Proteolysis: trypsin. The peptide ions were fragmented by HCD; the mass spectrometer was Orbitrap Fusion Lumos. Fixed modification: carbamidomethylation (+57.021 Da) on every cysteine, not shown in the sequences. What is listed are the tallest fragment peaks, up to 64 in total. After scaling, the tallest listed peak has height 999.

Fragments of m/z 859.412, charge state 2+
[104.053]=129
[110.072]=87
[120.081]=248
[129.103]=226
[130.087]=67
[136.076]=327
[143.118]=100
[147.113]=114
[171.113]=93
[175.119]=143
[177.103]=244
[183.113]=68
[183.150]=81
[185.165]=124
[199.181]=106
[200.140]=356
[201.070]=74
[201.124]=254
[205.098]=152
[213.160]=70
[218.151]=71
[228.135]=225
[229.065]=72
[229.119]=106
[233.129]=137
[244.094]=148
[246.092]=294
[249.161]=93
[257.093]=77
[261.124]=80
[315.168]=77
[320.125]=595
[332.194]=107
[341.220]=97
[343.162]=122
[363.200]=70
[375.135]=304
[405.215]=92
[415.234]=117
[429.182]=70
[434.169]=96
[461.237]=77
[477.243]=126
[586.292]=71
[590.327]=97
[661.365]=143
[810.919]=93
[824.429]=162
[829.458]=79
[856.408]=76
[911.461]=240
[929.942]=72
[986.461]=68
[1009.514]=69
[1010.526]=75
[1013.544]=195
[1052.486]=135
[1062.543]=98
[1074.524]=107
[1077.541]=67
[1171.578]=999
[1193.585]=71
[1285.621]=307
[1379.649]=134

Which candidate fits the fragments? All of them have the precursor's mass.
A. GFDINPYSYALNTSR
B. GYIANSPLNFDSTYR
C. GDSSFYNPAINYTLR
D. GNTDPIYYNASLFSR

A; GFDINPYSYALNTSR.

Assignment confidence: firm, 99%
Marked peaks: 175.119 y1+; 363.200 y3+; 477.243 y4+; 590.327 y5+; 661.365 y6+; 824.429 y7+; 911.461 y8+; 1074.524 y9+; 1171.578 y10+; 586.292 y10++; 1285.621 y11+; 205.098 b2+; 320.125 b3+; 177.103 a2+; 200.140 IN-CO internal; 201.124 DI-CO internal; 228.135 IN internal; 229.119 DI internal; 233.129 PY-CO internal; 261.124 PY internal; 343.162 DIN internal; 120.081 imm. F; 136.076 imm. Y